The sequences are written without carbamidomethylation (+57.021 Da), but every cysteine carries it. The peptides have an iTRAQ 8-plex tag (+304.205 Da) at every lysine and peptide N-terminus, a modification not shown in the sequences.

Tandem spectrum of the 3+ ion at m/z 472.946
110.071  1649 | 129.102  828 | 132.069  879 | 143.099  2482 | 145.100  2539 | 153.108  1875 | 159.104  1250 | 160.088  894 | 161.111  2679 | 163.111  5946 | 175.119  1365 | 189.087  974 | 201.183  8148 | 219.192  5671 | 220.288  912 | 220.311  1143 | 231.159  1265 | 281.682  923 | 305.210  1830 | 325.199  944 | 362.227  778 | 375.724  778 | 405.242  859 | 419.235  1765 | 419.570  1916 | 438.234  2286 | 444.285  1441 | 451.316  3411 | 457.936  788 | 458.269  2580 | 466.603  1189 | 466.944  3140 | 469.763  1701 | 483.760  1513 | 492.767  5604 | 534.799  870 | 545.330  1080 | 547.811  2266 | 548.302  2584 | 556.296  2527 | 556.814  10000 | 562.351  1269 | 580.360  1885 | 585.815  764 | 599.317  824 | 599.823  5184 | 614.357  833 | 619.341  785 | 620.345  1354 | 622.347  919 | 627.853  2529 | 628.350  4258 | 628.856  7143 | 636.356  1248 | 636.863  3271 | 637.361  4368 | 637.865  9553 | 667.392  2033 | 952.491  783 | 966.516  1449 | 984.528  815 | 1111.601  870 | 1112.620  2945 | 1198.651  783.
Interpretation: RTSTSEK
Certainty: very high
Alternative assignments: nothing close
Theoretical neutral mass: 1415.8194 Da
Matched intensity: 17%
Backbone bonds with an ion: 6 of 6
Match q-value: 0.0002
Neutral mass: 1415.816 Da
Stretches of unproven order: none
Matched peaks: 231.159 is b1(2+), 281.682 is b2(2+), 305.210 is whole tag, 325.199 is b3(2+), 375.724 is b4(2+), 419.235 is b5(2+), 451.316 is y1, 466.944 is precursor-18(3+), 469.763 is y6-18(2+), 483.760 is b6(2+), 545.330 is b2-17, 562.351 is b2, 580.360 is y2, 667.392 is y3, 966.516 is b6

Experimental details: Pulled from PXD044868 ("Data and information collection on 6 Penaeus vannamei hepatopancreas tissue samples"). Organism: Penaeus vannamei. The sample: material: hepatopancreas; treatment: white spot syndrome virus infection; time: 12 h post infection. The proteins had been digested by trypsin. The instrument in this experiment was Q Exactive HF.